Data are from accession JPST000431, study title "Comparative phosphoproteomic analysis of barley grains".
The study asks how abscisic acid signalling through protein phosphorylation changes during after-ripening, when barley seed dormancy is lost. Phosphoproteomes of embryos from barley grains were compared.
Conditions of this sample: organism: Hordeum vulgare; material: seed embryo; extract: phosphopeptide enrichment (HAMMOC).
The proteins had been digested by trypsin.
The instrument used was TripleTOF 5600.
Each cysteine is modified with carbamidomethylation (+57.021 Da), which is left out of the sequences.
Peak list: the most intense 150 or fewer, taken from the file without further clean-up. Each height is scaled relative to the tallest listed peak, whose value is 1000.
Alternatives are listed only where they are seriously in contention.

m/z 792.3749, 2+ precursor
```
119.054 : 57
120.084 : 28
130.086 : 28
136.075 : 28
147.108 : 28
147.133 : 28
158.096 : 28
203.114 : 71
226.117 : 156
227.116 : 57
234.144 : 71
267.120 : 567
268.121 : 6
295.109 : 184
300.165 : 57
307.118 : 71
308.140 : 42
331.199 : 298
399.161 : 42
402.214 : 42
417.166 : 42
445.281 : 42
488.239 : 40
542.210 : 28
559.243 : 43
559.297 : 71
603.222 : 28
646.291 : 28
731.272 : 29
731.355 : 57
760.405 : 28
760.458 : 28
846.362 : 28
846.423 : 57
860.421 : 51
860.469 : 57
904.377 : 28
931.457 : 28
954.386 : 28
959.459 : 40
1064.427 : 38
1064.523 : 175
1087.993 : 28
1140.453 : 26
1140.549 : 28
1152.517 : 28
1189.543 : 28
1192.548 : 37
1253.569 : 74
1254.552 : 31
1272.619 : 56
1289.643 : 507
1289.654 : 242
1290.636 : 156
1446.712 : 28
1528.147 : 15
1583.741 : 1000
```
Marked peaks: 234.144 [y2] | 331.199 [y3] | 559.297 [y5] | 860.421 [y8] | 1064.523 [y10] | 1289.643 [y12] | 295.109 [b2] | 954.386 [b8] | 1140.453 [b10] | 1253.569 [b11] | 130.086 [y1-NH3] | 1272.619 [y12-NH3] | 559.243 [b5-H2O] | 1189.543 [b11-CH4SO] | 267.120 [a2] | 1583.741 [precursor] | 226.117 [PQ internal] | 120.084 [imm F] | 268.121 [a2 13C] | 1290.636 [y12 13C]
Likeliest peptide: M[Oxidation]FPQGFETADLPSK - 99%
Mods: oxidation on M1
Formula: C71H106N16O23S
Calculated mass: 1582.7337 Da
Backbone bonds with an ion: 8 of 13
Observed mass: 1582.735 Da